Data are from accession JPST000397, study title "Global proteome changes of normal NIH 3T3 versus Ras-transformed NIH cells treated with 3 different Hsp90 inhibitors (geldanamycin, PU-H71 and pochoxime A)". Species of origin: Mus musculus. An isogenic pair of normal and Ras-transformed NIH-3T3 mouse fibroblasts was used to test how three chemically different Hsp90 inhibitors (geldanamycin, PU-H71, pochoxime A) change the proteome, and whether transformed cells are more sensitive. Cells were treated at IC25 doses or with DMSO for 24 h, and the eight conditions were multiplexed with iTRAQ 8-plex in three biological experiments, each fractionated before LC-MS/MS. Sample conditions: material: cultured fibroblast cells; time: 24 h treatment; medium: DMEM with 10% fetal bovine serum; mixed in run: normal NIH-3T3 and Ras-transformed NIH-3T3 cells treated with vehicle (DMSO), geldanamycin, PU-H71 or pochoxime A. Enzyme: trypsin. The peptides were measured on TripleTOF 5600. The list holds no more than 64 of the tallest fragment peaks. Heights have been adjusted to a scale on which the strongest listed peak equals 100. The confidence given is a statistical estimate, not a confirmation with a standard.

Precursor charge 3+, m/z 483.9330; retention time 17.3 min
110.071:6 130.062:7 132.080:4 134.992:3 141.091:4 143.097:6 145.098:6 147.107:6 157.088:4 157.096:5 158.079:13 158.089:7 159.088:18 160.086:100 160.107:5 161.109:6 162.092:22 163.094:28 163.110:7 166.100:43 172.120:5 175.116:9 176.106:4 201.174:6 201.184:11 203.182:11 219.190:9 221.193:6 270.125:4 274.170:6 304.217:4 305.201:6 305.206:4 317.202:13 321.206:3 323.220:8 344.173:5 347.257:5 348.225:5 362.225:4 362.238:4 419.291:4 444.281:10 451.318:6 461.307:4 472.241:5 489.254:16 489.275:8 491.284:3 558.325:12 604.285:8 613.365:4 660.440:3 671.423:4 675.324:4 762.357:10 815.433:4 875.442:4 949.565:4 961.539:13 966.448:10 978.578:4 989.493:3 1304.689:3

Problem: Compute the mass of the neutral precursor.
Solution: 1448.777 Da, calculated as (m/z − 1.00728) × 3.

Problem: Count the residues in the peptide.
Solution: Residue count: 9.

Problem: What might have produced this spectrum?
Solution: [iTRAQ8plex]-RNLSADQWR
Match probability: 99%

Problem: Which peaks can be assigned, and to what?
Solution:
175.116  y1
489.254  y3
604.285  y4
675.324  y5
762.357  y6
875.442  y7
989.493  y8
461.307  b1
961.539  b6
158.089  y1-NH3
344.173  y2-NH3
558.325  b2-NH3
671.423  b3-NH3
660.440  a3

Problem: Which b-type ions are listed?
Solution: b1 and b6.

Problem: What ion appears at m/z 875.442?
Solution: The annotation at m/z 875.442 is y7, which stands for the last 7 residues (LSADQWR), charge 1+.

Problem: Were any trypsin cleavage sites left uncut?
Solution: 1 altogether: after R1.

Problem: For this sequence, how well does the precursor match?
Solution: m/z calculated: 483.9336. Resulting error: -1.3 ppm.